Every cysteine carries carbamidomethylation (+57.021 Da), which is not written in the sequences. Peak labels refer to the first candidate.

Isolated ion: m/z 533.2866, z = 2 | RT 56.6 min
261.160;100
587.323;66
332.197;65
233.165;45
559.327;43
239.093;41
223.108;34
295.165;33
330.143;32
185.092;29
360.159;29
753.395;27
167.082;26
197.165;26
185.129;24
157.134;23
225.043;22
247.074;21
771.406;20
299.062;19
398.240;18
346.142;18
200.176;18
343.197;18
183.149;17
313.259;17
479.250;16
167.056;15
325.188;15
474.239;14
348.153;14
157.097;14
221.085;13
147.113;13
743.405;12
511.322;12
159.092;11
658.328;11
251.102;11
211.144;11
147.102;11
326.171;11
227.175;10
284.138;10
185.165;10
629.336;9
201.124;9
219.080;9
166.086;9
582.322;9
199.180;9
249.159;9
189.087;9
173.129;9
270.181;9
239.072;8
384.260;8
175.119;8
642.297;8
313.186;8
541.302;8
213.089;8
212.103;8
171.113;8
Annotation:
y2	295.165
y4	479.250
b3	343.197
b4	474.239
b5	587.323
b7	771.406
b2-NH3	211.144
b3-H2O	325.188
b3-NH3	326.171
b7-H2O	753.395
a2	200.176
a5	559.327
int PSY-H2O	330.143
int VDM	346.142
int PSY	348.153
int DML	360.159
Assignment: KVDMLPSYL, very likely
Modified residues: none
Precursor mass error: +1.0 ppm
Protein: 60S ribosomal protein L6 (MMYC01_200531, A0A175WGX5)
Location: 175-183
Organism: Madurella mycetomatis
Specificity: one end was not made by the enzyme
Order not shown by the fragments: K1-D3, P6-S7, Y8-L9

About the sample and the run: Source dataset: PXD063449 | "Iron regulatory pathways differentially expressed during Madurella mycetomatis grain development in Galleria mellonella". The sample comes from Madurella mycetomatis. Recorded for this sample: strain: MM55; material: mycelia; treatment: iron limitation; time: 7 days; medium: iron-deplete yeast nitrogen base with glucose and glutamine, pH 6.5; extract: SDS lysate, FASP tryptic digest. Peptides were generated by digestion with trypsin. Acquired on Q Exactive with HCD.